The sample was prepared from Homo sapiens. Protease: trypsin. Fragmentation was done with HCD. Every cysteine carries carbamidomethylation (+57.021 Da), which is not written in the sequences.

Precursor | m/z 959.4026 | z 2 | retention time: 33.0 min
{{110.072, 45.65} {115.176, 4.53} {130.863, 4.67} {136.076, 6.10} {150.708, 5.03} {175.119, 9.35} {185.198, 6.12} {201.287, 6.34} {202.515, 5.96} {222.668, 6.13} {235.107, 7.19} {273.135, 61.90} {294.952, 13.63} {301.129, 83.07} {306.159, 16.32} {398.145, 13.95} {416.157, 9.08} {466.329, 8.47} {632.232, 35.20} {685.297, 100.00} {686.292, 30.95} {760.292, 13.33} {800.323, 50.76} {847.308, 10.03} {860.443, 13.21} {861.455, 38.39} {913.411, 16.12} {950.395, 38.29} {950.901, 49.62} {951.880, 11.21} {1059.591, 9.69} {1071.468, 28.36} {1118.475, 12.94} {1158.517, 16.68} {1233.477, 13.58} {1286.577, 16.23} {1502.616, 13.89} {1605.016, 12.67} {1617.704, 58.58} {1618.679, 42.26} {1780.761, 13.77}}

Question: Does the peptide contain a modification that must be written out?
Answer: Yes. The peptide carries the following: deamidation on N11.

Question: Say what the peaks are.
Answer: 175.119 = y1 +R; 306.159 = y2 +M; 685.297 = y5 +SYE; 800.323 = y6 +N[Deamidated]; 913.411 = y7 +I; 1071.468 = y9 +GT; 1158.517 = y10 +S; 1286.577 = y11 +Q; 1502.616 = y13 +TD; 1780.761 = y15 +YD; 301.129 = b2 +HY; 416.157 = b3 +D; 632.232 = b5 +TD; 760.292 = b6 +Q; 847.308 = b7 +S; 1118.475 = b10 +GTI; 398.145 = b3-H2O; 273.135 = a2; 950.395 = precursor-H2O(2+); 950.901 = precursor-NH3(2+); 110.072 = imm(H); 136.076 = imm(Y)

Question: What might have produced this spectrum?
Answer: HYDTDQSGTIN[Deamidated]SYEMR (confidence 99%)

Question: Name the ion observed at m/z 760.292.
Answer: Ion: b6. m/z: 760.292. Corresponds to the first 6 residues (HYDTDQ), charge 1+.

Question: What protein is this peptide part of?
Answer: Calpain-3 (CAPN3, P20807), residues 733 to 748.